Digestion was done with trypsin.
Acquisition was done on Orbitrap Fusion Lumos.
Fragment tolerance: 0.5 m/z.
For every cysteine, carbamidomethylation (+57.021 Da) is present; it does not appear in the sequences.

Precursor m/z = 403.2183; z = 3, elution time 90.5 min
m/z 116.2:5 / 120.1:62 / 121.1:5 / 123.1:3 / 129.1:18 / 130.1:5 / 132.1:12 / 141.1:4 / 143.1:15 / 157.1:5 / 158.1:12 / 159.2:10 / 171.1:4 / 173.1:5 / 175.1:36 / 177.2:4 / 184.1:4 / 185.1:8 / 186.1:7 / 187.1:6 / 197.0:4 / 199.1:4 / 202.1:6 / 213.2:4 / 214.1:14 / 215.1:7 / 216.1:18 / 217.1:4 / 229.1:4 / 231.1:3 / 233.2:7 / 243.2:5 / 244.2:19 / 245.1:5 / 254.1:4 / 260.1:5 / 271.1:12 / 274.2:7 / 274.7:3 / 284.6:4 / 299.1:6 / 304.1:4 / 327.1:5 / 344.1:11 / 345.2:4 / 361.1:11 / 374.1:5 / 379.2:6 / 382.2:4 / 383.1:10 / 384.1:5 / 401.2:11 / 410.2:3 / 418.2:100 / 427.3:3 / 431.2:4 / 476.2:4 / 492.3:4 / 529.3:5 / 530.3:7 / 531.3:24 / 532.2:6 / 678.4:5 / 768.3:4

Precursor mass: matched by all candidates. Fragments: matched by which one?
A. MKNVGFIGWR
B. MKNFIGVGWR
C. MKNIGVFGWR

Which one? A, MKNVGFIGWR. Matched b and y ion counts: 9 for A, 7 for B and 7 for C.

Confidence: 98%
Explained peaks:
418.2,y3
120.1,immonium F
175.1,y1
531.3,y4
158.1,y1-NH3
401.2,y3-NH3
344.1,y2-NH3
361.1,y2
530.3,b5
532.2,y4 isotope
678.4,y5
157.1,y1-H2O
374.1,b3
260.1,b2